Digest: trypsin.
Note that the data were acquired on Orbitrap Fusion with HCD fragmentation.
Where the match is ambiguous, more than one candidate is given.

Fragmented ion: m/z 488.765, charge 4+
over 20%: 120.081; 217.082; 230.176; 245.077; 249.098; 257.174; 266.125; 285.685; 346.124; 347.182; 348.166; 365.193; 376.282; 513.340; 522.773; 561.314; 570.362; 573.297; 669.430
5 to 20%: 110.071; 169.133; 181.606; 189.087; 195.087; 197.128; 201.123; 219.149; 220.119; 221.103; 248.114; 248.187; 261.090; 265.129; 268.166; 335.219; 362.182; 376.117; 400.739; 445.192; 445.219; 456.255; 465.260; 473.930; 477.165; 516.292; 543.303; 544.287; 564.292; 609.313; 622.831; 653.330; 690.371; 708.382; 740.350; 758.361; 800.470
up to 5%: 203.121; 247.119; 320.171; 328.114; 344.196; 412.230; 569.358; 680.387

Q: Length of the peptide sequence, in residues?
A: The peptide is 15 residues long.

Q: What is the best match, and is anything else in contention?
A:
#1 QHVPVFVTDEMVGHK(+229.16), 99%

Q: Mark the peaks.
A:
570.362 y3
120.081 F immonium
365.193 b3
376.282 y1
346.124 internal TDE
249.098 b2-NH3
266.125 b2
573.297 y8++
513.340 y2
669.430 y4
285.685 y3++
257.174 y2++
217.082 internal TD
348.166 b3-NH3
561.314 b5
245.077 internal DE
522.773 y7++
347.182 b3-H2O
335.219 y4++
248.114 b2-H2O
465.260 y6++
708.382 b6
543.303 b5-H2O
400.739 y5++
110.071 H immonium
456.255 y6-H2O++
477.165 internal TDEM
800.470 y5
544.287 b5-NH3
169.133 internal VP-CO
376.117 internal DEM
197.128 internal VP
261.090 internal EM
201.123 internal VT
189.087 internal TD-CO
564.292 y8-H2O++
622.831 y9++
195.087 internal GH
445.192 internal VTDE
445.219 b4-NH3
690.371 b6-H2O
344.196 internal PVF
328.114 internal TDE-H2O
680.387 a6

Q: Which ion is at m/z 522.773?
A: You are looking at y7++ at m/z 522.773, which corresponds to the last 7 residues (DEMVGHK), charge 2+.